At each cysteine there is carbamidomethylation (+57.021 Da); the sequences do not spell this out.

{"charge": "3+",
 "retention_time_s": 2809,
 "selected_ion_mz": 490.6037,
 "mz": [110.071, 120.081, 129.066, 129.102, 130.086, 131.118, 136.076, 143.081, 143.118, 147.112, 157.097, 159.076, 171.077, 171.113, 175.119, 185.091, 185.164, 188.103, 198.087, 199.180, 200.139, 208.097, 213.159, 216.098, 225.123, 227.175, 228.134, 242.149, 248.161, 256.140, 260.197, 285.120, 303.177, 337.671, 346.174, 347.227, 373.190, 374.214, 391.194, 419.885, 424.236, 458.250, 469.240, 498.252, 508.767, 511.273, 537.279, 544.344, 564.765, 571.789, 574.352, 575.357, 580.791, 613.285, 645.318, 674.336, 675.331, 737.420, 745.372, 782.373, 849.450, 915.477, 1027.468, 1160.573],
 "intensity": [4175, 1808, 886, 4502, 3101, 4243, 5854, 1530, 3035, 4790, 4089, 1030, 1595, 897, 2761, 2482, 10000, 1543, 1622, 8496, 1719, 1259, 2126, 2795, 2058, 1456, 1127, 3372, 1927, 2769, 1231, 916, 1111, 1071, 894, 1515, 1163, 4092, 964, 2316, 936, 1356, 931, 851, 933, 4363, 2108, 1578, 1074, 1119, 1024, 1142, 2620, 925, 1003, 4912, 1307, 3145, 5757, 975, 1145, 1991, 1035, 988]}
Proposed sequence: LVPSGTGLAYHAQR
Chance of being right: 90%
Modified residues: none; Elemental formula: C65H104N20O19; Monoisotopic mass: 1468.7787 Da; Cleavages seen: 11 of 13
Fragment annotation: imm. H at 110.071; imm. Y at 136.076; int GL-CO at 143.118; int PS-CO at 157.097; int GT at 159.076; int GL at 171.113; y1 at 175.119; int PS at 185.091; a2 at 185.164; int GTG-H2O at 198.087; b2 at 213.159; int GTG at 216.098; int GLA at 242.149; y4++ at 256.140; y2 at 303.177; y5++ at 337.671; y6++ at 373.190; y3 at 374.214; y12+++ at 419.885; y9++ at 508.767; y4 at 511.273; y10++ at 537.279; y11-H2O++ at 571.789; y11++ at 580.791; y5 at 674.336; y6 at 745.372; y8 at 915.477; y11 at 1160.573

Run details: The proteins were cleaved with trypsin. Mass spectrometer: Q Exactive. Fragmentation method: HCD.